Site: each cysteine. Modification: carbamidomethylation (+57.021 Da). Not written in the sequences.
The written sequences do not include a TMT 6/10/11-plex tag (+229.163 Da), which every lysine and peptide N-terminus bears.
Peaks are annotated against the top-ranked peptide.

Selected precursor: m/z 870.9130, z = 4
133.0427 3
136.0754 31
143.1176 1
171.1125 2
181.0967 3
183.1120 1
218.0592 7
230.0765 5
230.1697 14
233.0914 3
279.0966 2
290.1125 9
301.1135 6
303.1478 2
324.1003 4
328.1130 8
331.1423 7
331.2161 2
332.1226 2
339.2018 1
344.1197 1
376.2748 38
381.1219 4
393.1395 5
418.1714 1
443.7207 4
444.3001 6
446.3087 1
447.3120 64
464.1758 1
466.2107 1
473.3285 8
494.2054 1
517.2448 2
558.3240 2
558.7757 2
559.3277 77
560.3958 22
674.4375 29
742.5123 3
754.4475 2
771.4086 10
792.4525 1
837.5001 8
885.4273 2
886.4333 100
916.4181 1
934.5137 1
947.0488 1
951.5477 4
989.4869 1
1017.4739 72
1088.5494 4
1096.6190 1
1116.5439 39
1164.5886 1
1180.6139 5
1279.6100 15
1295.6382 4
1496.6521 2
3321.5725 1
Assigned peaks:
376.2748: y1 +K
447.3120: y2 +A
560.3958: y3 +L
674.4375: y4 +N
837.5001: y5 +Y
951.5477: y6 +N
1180.6139: y8 +ND
1295.6382: y9 +D
331.2161: b1 +T
444.3001: b2 +L
559.3277: b3 +D
771.4086: b5 +PD
886.4333: b6 +D
1017.4739: b7 +M
1116.5439: b8 +V
1279.6100: b9 +Y
1496.6521: b11 +CG
934.5137: y6-17
1088.5494: a8
143.1176: internal GI-28
171.1125: internal GI
218.0592: internal CG
230.0765: internal DN
279.0966: internal YD
301.1135: internal DNA
324.1003: internal YC
328.1130: internal DPD
331.1423: internal CGI
344.1197: internal NDN
381.1219: internal YCG
393.1395: internal YDN
464.1758: internal YDNA
494.2054: internal YCGI
133.0427: imm(C(cam))
136.0754: imm(Y)
230.1697: cleaved tag
Best candidate: TLDPDDMVYCGIYDNALDNDNYNLAK (high)
Mods: only the fixed ones; Molecular formula: C145[13C]8H232N34[15N]2O52S2; Theoretical neutral mass: 3479.6267 Da; Bonds covered: 17 of 25; Protein's organism: Homo sapiens; Order taken from the database: P4-D5, C10-G11, I12-L17, N19-D20

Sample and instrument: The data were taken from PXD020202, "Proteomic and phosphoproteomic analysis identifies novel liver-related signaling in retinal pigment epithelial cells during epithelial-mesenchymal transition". Material from Homo sapiens was analysed. Sample conditions: strain: hiPSC-derived retinal pigment epithelium (from IMR-90 fibroblast iPSCs); material: cells. Digestion was done with trypsin. The instrument in this experiment was Q Exactive. Fragment peaks have been charge-reduced to 1+ wherever their charge could be determined.